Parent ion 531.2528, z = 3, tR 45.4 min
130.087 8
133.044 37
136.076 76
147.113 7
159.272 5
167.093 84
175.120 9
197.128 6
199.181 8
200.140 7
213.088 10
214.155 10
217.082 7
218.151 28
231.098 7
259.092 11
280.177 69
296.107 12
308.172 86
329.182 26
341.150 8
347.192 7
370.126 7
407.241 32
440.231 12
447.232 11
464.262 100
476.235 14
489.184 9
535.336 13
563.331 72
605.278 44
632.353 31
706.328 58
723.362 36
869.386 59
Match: (cam)-HLVGVC(cam)YTEEEAK - 45% or H(cam)LVGVC(cam)YTEEEAK - 25%
The doubt is over which residue is modified.
Fragment assignments, assuming the first:
- 130.087: y1-NH3
- 133.044: immonium C(cam)
- 136.076: immonium Y
- 147.113: y1
- 167.093: a1
- 200.140: y2-H2O
- 213.088: int TE-H2O
- 218.151: y2
- 231.098: int TE
- 259.092: int EE
- 280.177: a2
- 308.172: b2
- 329.182: y3-H2O
- 347.192: y3
- 407.241: b3
- 464.262: b4
- 476.235: y4
- 489.184: int TEEE
- 535.336: a5
- 563.331: b5
- 605.278: y5
- 706.328: y6
- 723.362: b6
- 869.386: y7

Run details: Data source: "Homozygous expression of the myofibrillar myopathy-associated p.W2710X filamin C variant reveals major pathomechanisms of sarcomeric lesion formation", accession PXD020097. The sample analysed here came from Mus musculus. Digestion enzyme: trypsin. Instrument | Q Exactive.